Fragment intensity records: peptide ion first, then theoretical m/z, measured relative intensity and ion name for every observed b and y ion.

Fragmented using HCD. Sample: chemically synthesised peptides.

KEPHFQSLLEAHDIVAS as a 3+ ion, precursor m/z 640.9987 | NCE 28
picco 1209.626: 13 b_10
picco 1154.605: 27 y_11
picco 967.500: 40 b_8
picco 954.489: 53 y_9
picco 908.473: 386 b_16²⁺
picco 872.954: 826 b_15²⁺
picco 854.416: 27 b_7
picco 841.405: 40 y_8
picco 823.420: 999 b_14²⁺
picco 767.383: 586 b_6
picco 766.878: 812 b_13²⁺
picco 712.362: 13 y_7
picco 709.365: 80 b_12²⁺
picco 640.835: 173 b_11²⁺
picco 639.325: 40 b_5
picco 605.317: 53 b_10²⁺
picco 540.795: 53 b_9²⁺
picco 534.290: 67 y_10²⁺
picco 492.257: 80 b_4
picco 484.253: 93 b_8²⁺
picco 427.711: 80 b_7²⁺
picco 384.195: 93 b_6²⁺
picco 320.166: 27 b_5²⁺
picco 276.155: 13 y_3
picco 258.145: 80 b_2
picco 177.087: 466 y_2
picco 106.050: 426 y_1

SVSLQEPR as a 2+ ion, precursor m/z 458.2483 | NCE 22
picco 729.389: 999 y_6
picco 642.357: 100 y_5
picco 529.273: 260 y_4
picco 515.282: 10 b_5
picco 414.732: 20 y_7²⁺
picco 401.214: 90 y_3
picco 387.224: 10 b_4
picco 365.198: 140 y_6²⁺
picco 321.682: 20 y_5²⁺
picco 274.140: 90 b_3
picco 272.172: 90 y_2
picco 265.140: 30 y_4²⁺
picco 187.108: 430 b_2

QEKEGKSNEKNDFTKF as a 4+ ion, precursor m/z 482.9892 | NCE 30
picco 771.367: 155 y_6
picco 707.852: 36 y_12²⁺
picco 657.324: 155 y_5
picco 615.293: 214 y_10²⁺
picco 588.623: 476 b_15³⁺
picco 579.791: 59 b_10²⁺
picco 572.267: 71 b_5
picco 571.777: 202 y_9²⁺
picco 557.949: 214 y_14³⁺
picco 542.297: 274 y_4
picco 515.744: 59 b_9²⁺
picco 515.251: 155 y_13³⁺
picco 514.756: 36 y_8²⁺
picco 472.237: 178 y_12³⁺
picco 463.220: 71 b_12³⁺
picco 453.230: 24 y_11³⁺
picco 451.222: 59 b_8²⁺
picco 450.235: 24 y_7²⁺
picco 395.229: 262 y_3
picco 386.187: 24 y_6²⁺
picco 294.181: 262 y_2
picco 258.108: 71 b_2
picco 166.086: 999 y_1

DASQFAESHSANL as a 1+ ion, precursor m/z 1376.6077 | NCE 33
picco 1261.581: 300 y_12
picco 1245.513: 270 b_12
picco 1190.544: 70 y_11
picco 1131.470: 260 b_11
picco 1060.433: 549 b_10
picco 975.453: 160 y_9
picco 973.401: 430 b_9
picco 836.342: 180 b_8
picco 828.385: 240 y_8
picco 757.348: 250 y_7
picco 749.310: 200 b_7
picco 628.305: 579 y_6
picco 620.267: 240 b_6
picco 549.230: 320 b_5
picco 541.273: 999 y_5
picco 404.214: 60 y_4
picco 402.162: 220 b_4
picco 274.103: 110 b_3
picco 246.145: 60 y_2
picco 187.071: 120 b_2